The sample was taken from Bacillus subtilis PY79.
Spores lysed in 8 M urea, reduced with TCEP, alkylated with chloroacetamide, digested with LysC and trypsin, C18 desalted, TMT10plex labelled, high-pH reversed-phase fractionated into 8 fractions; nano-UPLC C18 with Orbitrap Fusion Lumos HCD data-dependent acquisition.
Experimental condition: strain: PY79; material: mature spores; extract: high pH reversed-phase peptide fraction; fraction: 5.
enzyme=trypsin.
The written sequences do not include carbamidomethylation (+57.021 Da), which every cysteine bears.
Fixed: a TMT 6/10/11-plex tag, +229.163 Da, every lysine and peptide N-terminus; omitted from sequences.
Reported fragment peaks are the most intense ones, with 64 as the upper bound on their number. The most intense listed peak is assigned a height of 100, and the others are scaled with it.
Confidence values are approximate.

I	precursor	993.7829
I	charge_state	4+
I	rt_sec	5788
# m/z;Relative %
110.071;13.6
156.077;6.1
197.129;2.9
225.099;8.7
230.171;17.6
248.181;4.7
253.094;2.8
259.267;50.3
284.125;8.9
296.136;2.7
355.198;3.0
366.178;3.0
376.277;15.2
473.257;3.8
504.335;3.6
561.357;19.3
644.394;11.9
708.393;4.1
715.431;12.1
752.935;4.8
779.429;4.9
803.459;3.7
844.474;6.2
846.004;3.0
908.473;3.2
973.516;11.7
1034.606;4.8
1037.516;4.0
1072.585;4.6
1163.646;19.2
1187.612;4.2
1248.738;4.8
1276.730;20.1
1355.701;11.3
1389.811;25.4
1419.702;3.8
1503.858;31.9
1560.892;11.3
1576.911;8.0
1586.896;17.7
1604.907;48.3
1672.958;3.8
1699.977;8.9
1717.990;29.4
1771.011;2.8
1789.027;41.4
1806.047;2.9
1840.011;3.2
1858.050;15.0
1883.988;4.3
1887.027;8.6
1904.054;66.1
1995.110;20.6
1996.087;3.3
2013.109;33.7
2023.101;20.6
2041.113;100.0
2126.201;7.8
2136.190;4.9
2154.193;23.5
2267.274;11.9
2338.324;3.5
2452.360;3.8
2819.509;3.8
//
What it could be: {"NEGFKELLNTLADHLLANTPADVEEAM[Oxidation]GQK": 0.99}
Chemical formula: C165[13C]12H286N41[15N]3O56S
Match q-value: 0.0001
Source protein: Elongation factor Ts (tsf, P80700)
Observed mass: 3971.102 Da
Ions assigned: Imm-H (110.071) | DH-CO internal (225.099) | intact tag (230.171) | DH internal (253.094) | PAD internal (284.125) | DHL internal (366.178) | y1 (376.277) | b2 (473.257) | y2 (504.335) | y3 (561.357) | y4-CH4SO (644.394) | y4 (708.393) | y5-CH4SO (715.431) | y5 (779.429) | y6-CH4SO (844.474) | y6 (908.473) | y7-CH4SO (973.516) | b5 (1034.606) | y7 (1037.516) | y8-CH4SO (1072.585) | b6 (1163.646) | y9-CH4SO (1187.612) | a7 (1248.738) | b7 (1276.730) | y11-CH4SO (1355.701) | b8 (1389.811) | y11 (1419.702) | b9 (1503.858) | a10 (1576.911) | b10-H2O (1586.896) | b10 (1604.907) | b11-H2O (1699.977) | b11 (1717.990) | b12-H2O (1771.011) | b12 (1789.027) | b13-NH3 (1887.027) | b13 (1904.054) | a14 (2013.109) | b14-H2O (2023.101) | b14 (2041.113) | a15 (2126.201) | b15-H2O (2136.190) | b15 (2154.193) | b16 (2267.274) | b17 (2338.324) | b18 (2452.360) | b22-NH3 (2819.509)